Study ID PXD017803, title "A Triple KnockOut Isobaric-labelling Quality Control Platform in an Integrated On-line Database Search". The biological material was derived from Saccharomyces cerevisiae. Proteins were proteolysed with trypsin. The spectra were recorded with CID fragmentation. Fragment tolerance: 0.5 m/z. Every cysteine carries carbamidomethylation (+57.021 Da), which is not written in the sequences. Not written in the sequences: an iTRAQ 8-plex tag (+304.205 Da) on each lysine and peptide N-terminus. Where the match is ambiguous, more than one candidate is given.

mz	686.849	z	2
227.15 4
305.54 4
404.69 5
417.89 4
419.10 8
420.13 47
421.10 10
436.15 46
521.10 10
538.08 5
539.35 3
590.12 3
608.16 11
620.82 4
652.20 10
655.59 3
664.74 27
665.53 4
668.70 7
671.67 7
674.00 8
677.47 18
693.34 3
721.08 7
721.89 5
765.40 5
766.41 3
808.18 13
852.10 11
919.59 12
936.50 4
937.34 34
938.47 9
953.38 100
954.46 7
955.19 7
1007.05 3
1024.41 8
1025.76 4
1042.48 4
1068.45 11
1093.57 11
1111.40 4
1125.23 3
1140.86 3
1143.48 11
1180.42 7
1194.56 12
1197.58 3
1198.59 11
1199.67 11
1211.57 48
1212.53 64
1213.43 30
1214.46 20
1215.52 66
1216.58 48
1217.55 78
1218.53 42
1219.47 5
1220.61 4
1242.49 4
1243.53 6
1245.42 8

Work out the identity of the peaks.
y4 = 436.15; y6 = 652.20; y7 = 765.40; y8 = 852.10; y9 = 953.38; b1 = 420.13; b2 = 521.10; b3 = 608.16; b5 = 808.18; b6 = 937.34; b7 = 1024.41; b8 = 1111.40; b9 = 1198.59; y4-NH3 = 419.10; b3-H2O = 590.12; b9-H2O = 1180.42; a4 = 693.34; b1 isotope = 421.10; b6 isotope = 938.47; y9 isotope = 954.46; b9 isotope = 1199.67

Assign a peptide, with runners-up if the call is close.
1. DTSLSESSSR (99%)

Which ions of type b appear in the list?
b1, b2, b3, b5, b6, b7, b8 and b9.